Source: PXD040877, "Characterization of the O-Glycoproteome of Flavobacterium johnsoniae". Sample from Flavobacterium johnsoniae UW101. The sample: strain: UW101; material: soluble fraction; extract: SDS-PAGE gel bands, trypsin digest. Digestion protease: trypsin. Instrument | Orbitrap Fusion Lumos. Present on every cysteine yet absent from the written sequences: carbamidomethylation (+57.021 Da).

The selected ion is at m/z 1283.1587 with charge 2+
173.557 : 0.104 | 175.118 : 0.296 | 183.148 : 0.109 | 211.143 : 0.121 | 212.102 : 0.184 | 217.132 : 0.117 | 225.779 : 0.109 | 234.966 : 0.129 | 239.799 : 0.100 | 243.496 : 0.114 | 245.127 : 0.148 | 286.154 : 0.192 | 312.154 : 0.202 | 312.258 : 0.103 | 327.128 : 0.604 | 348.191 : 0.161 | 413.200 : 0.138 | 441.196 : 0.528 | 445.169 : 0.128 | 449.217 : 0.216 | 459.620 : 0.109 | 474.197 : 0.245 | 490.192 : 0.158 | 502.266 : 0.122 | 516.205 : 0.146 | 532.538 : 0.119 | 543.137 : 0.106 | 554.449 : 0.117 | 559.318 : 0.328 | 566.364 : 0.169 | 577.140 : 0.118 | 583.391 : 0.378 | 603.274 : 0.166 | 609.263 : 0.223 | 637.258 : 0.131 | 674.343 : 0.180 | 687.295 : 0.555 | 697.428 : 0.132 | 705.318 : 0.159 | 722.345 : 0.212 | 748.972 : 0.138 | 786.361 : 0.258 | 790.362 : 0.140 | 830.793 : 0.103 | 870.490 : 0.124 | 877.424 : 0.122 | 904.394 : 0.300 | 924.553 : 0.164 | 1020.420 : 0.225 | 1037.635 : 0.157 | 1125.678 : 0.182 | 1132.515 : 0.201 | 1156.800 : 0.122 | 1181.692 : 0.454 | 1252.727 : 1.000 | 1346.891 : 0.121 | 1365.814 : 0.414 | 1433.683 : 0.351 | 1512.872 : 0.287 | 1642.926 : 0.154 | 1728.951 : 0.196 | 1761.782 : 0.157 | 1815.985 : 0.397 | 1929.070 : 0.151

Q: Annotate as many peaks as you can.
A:
175.118 y1 +R
583.391 y5
697.428 y6 +N
924.553 y8 +NL
1037.635 y9 +I
1181.692 y11 +GS
1252.727 y12 +A
1365.814 y13 +I
1512.872 y14 +F
1728.951 y16 +SE
1815.985 y17 +S
1929.070 y18 +L
245.127 b2 +FP
474.197 b4 +ND
637.258 b5 +Y
566.364 y5-NH3
217.132 a2
609.263 a5
327.128 int. PND
490.192 int. PNDY
603.274 int. PNDYL

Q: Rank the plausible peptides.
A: FPNDYLSSEFIAGSINLNPVLVR
Conf.: 99%

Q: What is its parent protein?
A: Transcriptional regulator, BadM/Rrf2 family (Fjoh_5019, A5F9V1), residues 19 to 41.

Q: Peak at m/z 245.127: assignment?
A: The ion b2 accounts for m/z 245.127: the first 2 residues (FP), charge 1+.